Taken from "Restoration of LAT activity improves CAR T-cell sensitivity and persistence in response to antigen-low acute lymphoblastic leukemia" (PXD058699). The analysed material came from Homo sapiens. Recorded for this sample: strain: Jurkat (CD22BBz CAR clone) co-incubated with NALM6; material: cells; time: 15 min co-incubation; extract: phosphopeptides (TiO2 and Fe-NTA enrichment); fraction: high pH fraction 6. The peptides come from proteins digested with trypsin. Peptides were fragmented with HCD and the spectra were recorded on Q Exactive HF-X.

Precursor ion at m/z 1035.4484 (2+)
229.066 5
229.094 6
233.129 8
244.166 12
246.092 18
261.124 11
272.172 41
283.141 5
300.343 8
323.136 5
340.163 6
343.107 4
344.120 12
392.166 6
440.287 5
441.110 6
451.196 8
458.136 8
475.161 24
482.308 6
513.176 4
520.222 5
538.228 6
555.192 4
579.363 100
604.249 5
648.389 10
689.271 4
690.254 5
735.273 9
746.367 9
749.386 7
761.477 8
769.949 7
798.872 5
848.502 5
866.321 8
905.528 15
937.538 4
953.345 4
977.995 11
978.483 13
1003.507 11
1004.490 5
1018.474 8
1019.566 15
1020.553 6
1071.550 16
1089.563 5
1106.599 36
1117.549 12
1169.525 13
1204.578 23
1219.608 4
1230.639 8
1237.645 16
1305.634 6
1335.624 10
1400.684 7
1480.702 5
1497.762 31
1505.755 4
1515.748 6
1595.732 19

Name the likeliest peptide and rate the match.
MNNDPYMSNGSLS[Phospho]PPIPR (confident, 99%)

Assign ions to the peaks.
y5 579.363, y2 272.172, y11-H3PO4 1106.599, y14-H3PO4 1497.762, b4 475.161, y11 1204.578, y14 1595.732, b2 246.092, y12-H3PO4 1237.645, y9-H3PO4 905.528, y10-H3PO4 1019.566, y10 1117.549, int(NND) 344.120, int(PY) 261.124, y9 1003.507, y12 1335.624, y6-H3PO4 648.389, y6 746.367, b6 735.273, y7-H3PO4 761.477, int(PY-CO) 233.129, b7 866.321, b4-NH3 458.136, y14-H3PO4^2 749.386, y13-H3PO4 1400.684, int(NN) 229.094, y4 482.308, int(PYM) 392.166, y8-H3PO4 848.502, b2-NH3 229.066, b8 953.345, b3-NH3 343.107, b5-NH3 555.192